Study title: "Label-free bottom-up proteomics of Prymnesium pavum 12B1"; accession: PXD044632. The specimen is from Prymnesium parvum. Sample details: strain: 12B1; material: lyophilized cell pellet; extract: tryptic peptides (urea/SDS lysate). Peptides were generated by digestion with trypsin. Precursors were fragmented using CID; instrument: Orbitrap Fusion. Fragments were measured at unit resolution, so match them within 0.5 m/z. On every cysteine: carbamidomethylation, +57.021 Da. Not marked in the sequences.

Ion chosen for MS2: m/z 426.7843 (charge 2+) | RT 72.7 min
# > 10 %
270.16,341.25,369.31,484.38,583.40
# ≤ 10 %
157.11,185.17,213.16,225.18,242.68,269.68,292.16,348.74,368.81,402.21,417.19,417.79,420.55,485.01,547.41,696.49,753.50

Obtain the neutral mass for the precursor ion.
851.554 Da, found by subtracting 1.00728 from the m/z and multiplying the difference by 2.

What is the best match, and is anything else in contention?
VGIVPVLR
Confidence: very high, 99%

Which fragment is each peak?
y4+ 484.38, y5+ +V 583.40, y6+ +I 696.49, y6++ 348.74, y7+ +G 753.50, b3+ +VGI 270.16, b6-H2O+ 547.41, a4+ 341.25, b4+ or y3-H2O+ 369.31, parent-H2O++ 417.79